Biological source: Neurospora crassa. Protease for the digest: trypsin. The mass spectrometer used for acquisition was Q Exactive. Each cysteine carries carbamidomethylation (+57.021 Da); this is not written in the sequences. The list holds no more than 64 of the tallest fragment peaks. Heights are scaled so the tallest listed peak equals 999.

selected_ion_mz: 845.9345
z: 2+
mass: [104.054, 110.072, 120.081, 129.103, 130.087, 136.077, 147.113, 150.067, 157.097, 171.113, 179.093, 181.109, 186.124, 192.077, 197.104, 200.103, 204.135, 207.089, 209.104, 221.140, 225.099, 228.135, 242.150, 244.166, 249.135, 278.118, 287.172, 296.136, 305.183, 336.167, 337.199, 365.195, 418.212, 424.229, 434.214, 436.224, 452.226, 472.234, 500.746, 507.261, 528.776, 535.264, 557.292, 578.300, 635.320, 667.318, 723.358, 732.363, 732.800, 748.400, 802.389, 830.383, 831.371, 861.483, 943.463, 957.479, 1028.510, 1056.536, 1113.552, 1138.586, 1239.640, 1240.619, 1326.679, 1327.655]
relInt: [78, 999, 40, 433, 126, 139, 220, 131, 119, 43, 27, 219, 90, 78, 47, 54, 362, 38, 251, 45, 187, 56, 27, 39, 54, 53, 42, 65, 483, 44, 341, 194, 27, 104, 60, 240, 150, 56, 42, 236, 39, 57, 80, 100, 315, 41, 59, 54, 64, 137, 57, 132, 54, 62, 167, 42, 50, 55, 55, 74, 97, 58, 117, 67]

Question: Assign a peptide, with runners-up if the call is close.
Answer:
- GVAHSTGGYLLGAAMTGK	0.99

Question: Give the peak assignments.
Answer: y1 +K at 147.11, y2 +G at 204.14, y3 +T at 305.18, y4 +M at 436.22, y5 +A at 507.26, y6 +A at 578.30, y7 +G at 635.32, y8 +L at 748.40, y9 +L at 861.48, y12 +GGY at 1138.59, y13 +T at 1239.64, y14 +S at 1326.68, y15++ +H at 732.36, b2 +GV at 157.10, b3 +A at 228.14, b4 +H at 365.20, b5 +S at 452.23, b8 +TGG at 667.32, b9 +Y at 830.38, b10 +L at 943.46, b10++ at 472.23, b11 +L at 1056.54, b11++ at 528.78, b12 +G at 1113.55, b12++ at 557.29, y1-NH3 at 130.09, y2-H2O at 186.12, y3-H2O at 287.17, y4-H2O at 418.21, y15-H2O++ at 723.36, b5-H2O at 434.21, b6-H2O at 535.26, a2 at 129.10, a4 at 337.20, a5 at 424.23, a9 at 802.39, VA internal at 171.11, AH-CO internal at 181.11, HS-CO internal at 197.10, GAA internal at 200.10, HS-H2O internal at 207.09, AH internal at 209.10, HS internal at 225.10, LGA internal at 242.15, AHS internal at 296.14, Imm-M at 104.05, Imm-H at 110.07, Imm-Y at 136.08

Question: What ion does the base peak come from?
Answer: The signal at m/z 110.072 is annotated Imm-H: the immonium ion of histidine.

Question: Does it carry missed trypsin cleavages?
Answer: Zero missed sites.